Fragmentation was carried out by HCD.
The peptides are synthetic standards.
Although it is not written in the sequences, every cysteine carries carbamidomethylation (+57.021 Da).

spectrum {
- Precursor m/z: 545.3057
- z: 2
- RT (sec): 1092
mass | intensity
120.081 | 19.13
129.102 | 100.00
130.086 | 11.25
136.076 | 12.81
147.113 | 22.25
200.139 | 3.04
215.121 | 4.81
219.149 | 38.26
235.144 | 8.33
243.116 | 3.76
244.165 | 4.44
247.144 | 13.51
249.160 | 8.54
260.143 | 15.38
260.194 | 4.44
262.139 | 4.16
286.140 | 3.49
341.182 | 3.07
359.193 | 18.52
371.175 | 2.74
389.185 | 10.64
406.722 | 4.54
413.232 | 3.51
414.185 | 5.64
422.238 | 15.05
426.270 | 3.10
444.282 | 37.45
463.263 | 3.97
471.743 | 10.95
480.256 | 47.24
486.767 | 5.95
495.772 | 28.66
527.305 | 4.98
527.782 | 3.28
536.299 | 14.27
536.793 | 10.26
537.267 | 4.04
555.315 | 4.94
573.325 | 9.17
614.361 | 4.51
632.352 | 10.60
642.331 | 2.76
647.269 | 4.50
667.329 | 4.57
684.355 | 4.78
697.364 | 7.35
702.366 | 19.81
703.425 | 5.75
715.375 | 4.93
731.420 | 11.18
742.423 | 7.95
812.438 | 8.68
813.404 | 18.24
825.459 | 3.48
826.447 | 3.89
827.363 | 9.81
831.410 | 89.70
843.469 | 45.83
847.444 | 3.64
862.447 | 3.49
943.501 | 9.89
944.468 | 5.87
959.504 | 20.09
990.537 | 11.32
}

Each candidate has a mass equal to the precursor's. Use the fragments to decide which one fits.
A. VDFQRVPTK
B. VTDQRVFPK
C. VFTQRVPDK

Candidate C, VFTQRVPDK. Matched b and y ion counts: 5 for A, 5 for B and 13 for C.

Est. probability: 99%
Peak assignments: 147.113 -> y(1) +K; 262.139 -> y(2) +D; 359.193 -> y(3) +P; 614.361 -> y(5) +RV; 742.423 -> y(6) +Q; 843.469 -> y(7) +T; 422.238 -> y(7)^2; 990.537 -> y(8) +F; 495.772 -> y(8)^2; 247.144 -> b(2) +VF; 632.352 -> b(5) +TQR; 731.420 -> b(6) +V; 943.501 -> b(8) +PD; 129.102 -> y(1)-H2O; 130.086 -> y(1)-NH3; 341.182 -> y(3)-H2O; 825.459 -> y(7)-H2O; 826.447 -> y(7)-NH3; 413.232 -> y(7)-H2O^2; 486.767 -> y(8)-H2O^2; 219.149 -> a(2); 703.425 -> a(6); 536.299 -> prec-H2O^2; 536.793 -> prec-NH3^2; 120.081 -> imm(F)